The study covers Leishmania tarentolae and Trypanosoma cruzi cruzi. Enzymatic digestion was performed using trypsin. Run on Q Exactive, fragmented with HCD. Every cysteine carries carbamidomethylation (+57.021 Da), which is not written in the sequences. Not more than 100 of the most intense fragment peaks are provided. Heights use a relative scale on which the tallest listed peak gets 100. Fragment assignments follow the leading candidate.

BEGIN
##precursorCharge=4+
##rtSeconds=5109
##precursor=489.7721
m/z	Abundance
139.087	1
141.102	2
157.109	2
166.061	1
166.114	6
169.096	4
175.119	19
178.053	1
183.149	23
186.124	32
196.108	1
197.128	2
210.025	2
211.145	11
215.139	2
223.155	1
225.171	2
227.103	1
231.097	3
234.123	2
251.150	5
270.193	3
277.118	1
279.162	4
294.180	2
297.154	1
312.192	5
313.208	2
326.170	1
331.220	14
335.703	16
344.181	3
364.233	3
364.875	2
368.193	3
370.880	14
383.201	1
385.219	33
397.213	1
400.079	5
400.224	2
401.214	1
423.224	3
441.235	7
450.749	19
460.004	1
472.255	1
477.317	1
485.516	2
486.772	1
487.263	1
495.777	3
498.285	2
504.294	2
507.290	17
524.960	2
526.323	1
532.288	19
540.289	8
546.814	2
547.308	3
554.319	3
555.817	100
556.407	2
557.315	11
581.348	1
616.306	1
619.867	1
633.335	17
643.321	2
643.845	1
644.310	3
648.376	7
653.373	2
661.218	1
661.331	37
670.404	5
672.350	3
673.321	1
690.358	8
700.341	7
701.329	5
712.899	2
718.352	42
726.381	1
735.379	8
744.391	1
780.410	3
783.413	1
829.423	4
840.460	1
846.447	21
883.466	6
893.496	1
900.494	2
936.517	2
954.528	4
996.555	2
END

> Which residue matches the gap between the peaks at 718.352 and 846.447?
A residue mass of 128.095, that of lysine (K), matches the observed gap of 128.095.

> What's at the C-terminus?
The residue is arginine (R).

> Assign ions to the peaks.
175.119 -> y1 +R | 331.220 -> y2 +R | 166.114 -> y2++ | 557.315 -> y4 +PE | 279.162 -> y4++ | 670.404 -> y5 +L | 335.703 -> y5++ | 400.224 -> y6++ +E | 900.494 -> y7 +T | 450.749 -> y7++ | 507.290 -> y8++ +L | 555.817 -> y9++ +P | 370.880 -> y9+++ | 619.867 -> y10++ +K | 648.376 -> y11++ +G | 712.899 -> y12++ +E | 270.193 -> b2 +RL | 385.219 -> b3 +D | 532.288 -> b4 +F | 661.331 -> b5 +E | 718.352 -> b6 +G | 846.447 -> b7 +K | 472.255 -> b8++ +P | 643.845 -> b11++ +LTE | 157.109 -> y1-H2O | 313.208 -> y2-H2O | 540.289 -> y4-NH3 | 653.373 -> y5-NH3 | 883.466 -> y7-NH3 | 996.555 -> y8-NH3 | 498.285 -> y8-H2O++ | 546.814 -> y9-H2O++ | 547.308 -> y9-NH3++ | 368.193 -> b3-NH3 | 643.321 -> b5-H2O | 644.310 -> b5-NH3 | 700.341 -> b6-H2O | 701.329 -> b6-NH3 | 829.423 -> b7-NH3 | 504.294 -> a4 | 633.335 -> a5 | 690.358 -> a6 | 485.516 -> precursor-NH3++++ | 183.149 -> internal-PL-CO | 186.124 -> internal-GK | 197.128 -> internal-LT-H2O | 211.145 -> internal-PL | 215.139 -> internal-LT | 227.103 -> internal-PE | 231.097 -> internal-TE | 277.118 -> internal-FE | 294.180 -> internal-PLT-H2O | 312.192 -> internal-PLT | 326.170 -> internal-LTE-H2O | 344.181 -> internal-LTE | 383.201 -> internal-PER | 441.235 -> internal-PLTE | 554.319 -> internal-PLTEL

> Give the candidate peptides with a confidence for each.
1. RLDFEGKPLTELPERR | confident